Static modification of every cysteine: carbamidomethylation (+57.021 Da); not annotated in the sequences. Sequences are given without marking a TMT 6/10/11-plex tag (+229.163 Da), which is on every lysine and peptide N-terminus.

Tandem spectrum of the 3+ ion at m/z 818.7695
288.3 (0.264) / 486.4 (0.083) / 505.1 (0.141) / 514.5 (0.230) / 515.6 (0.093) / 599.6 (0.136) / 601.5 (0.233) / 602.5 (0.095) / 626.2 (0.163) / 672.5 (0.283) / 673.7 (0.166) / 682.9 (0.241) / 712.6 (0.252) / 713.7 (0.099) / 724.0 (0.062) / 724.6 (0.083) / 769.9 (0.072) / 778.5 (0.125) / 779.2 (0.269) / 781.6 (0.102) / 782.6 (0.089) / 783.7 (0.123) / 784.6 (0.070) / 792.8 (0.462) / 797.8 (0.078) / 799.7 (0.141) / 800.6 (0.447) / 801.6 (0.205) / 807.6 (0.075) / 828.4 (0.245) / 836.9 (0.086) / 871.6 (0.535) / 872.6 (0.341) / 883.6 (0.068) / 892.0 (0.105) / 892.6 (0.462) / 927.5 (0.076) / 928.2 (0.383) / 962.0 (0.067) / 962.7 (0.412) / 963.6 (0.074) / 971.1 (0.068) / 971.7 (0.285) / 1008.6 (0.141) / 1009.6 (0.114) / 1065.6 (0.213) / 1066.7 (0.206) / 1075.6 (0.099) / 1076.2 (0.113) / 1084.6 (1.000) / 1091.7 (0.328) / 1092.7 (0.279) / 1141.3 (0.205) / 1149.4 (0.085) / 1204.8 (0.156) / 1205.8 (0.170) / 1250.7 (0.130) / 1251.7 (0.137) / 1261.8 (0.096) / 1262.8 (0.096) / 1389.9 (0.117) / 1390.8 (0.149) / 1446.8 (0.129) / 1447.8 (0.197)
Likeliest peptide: QQLLSYELGQGHAQASPEIR
Confidence: 99%
Modifications: only the fixed ones; Formula: C104[13C]4H173N30[15N]O34; Mass error: +0.0 ppm; Bond coverage: 16 of 19; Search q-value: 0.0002; Taxon: Homo sapiens; Observed mass: 2453.287 Da; Order not fixed by the main ion series: Q1-Q2, P17-E18, I19-R20
Peaks accounted for: 288.3 -> y(2) | 486.4 -> b(2) | 505.1 -> y(9)²⁺ | 514.5 -> y(4) | 515.6 -> y(4)+i | 599.6 -> b(3) | 601.5 -> y(5) | 602.5 -> y(5)+i | 626.2 -> y(12)²⁺ | 672.5 -> y(6) | 682.9 -> y(13)²⁺ | 712.6 -> b(4) | 713.7 -> b(4)+i | 724.0 -> b(11)²⁺ | 781.6 -> b(5)-H2O | 783.7 -> b(12)-H2O²⁺ | 792.8 -> b(12)²⁺ | 799.7 -> b(5) | 800.6 -> y(7) | 801.6 -> y(7)+i | 828.4 -> b(13)²⁺ or y(15)²⁺ | 871.6 -> y(8) | 872.6 -> y(8)+i | 927.5 -> b(15)²⁺ | 962.0 -> b(16)-H2O²⁺ | 962.7 -> b(6) | 963.6 -> b(6)+i | 971.1 -> b(16)²⁺ | 1008.6 -> y(9) | 1009.6 -> y(9)+i | 1065.6 -> y(10) | 1091.7 -> b(7) | 1092.7 -> b(7)+i | 1204.8 -> b(8) | 1250.7 -> y(12) | 1261.8 -> b(9) | 1389.9 -> b(10) | 1446.8 -> b(11)

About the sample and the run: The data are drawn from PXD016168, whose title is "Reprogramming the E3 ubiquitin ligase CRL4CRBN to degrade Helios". This one is from Homo sapiens. Recorded for this sample: run type: fraction series; strain: Jurkat; material: cells; health: T-cell acute lymphoblastic leukemia cell line; time: 4 hours; tmt channels: vehicle (DMSO) x3, ALV1 1 µM, ALV2 1 µM; fraction: 22. Proteolysis was carried out with trypsin. Instrument and fragmentation method: Orbitrap Fusion Lumos, CID. MS2 resolution: low (0.5 m/z tolerance).